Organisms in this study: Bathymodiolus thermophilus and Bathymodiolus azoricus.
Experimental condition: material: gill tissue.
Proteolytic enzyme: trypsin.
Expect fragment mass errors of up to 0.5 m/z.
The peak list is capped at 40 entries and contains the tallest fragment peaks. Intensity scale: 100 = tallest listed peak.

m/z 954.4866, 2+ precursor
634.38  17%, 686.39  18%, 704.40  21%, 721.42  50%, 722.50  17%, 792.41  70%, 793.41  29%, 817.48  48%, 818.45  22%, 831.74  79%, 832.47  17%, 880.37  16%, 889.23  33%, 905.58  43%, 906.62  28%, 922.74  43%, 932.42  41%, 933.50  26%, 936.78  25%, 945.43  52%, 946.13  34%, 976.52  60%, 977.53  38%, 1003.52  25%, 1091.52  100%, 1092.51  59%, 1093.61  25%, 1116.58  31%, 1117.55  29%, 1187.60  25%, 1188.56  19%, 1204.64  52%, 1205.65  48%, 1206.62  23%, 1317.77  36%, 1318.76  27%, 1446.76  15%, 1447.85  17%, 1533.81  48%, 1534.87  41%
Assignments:
y_6	634.38
y_7 +S	721.42
y_8 +A	792.41
y_9 +I	905.58
y_10 +A	976.52
y_11 +D	1091.52
y_12 +I	1204.64
y_13 +L	1317.77
y_15 +SE	1533.81
y_16^2 +K	831.74
y_17^2 +N[Deamidated]	889.23
b_7	817.48
b_8 +D	932.42
b_9 +A	1003.52
b_10 +I	1116.58
b_11 +A	1187.60
b_6-H2O	686.39
b_6 or y_7-NH3	704.40
y_14 or b_14	1446.76
precursor-H2O^2	945.43
y_7 isotope	722.50
y_8 isotope	793.41
b_7 isotope	818.45
y_9 isotope	906.62
b_8 isotope	933.50
y_10 isotope	977.53
y_11 isotope	1092.51
b_11 isotope	1188.56
y_12 isotope	1205.65
y_13 isotope	1318.76
y_15 isotope	1534.87
Assignment: MN[Deamidated]KSELIDAIASATDLSK 0.85
Modified residues: deamidation on N2; Calculated monoisotopic mass: 1906.9558 Da; Explained intensity: 84%; Cleavages seen: 11 of 17; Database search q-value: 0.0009; Order taken from the database: S4-E5, A13-K18